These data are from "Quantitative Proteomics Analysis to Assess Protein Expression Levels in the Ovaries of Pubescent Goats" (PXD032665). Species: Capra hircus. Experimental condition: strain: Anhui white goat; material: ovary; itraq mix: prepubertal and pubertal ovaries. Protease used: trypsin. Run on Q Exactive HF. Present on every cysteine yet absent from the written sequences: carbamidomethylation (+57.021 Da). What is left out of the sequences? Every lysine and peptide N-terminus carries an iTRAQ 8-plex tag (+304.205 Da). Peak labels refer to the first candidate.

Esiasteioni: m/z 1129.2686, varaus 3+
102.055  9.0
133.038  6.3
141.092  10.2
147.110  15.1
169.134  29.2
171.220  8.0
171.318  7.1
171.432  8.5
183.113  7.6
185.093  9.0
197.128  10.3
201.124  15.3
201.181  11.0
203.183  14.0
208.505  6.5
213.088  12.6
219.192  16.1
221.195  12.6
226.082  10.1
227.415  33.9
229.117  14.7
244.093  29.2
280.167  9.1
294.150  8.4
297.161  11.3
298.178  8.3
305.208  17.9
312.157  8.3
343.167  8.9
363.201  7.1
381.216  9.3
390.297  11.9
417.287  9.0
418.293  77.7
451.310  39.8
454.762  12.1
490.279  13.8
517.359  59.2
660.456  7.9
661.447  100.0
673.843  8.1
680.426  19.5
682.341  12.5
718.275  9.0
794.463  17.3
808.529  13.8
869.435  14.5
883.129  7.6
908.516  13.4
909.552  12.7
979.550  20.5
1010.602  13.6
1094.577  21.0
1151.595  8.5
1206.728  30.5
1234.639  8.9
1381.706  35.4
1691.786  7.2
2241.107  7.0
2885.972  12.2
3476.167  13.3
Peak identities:
451.31 y(1)
661.45 y(3)
808.53 y(4)
909.55 y(5)
1010.60 y(6)
1206.73 y(8)
418.29 b(1)
517.36 b(2)
680.43 b(3)
794.46 b(4)
908.52 b(5)
979.55 b(6)
1094.58 b(7)
1151.60 b(8)
1381.71 b(10)
1234.64 b(9)-H2O
390.30 a(1)
169.13 internal PV-CO
183.11 internal VT-H2O
197.13 internal PV
201.12 internal VT
226.08 internal NE-H2O
229.12 internal EV
244.09 internal NE
102.06 immonium E
305.21 intact tag
Ranked matches:
1. IVYNNADGTEINEVEVDPVTTFPLK	99%
Modified residues: only the fixed ones
Formula: C138[13C]14H241N35[15N]2O49
Precursor error: -2.2 ppm
Cleavages seen: 15 of 24
Protein: Collagen alpha-1(XIV) chain (COL14A1, A0A452FPV4)
Measured neutral mass: 3384.784 Da
Order taken from the database: T9-E10, I11-D17, P18-V19, P23-L24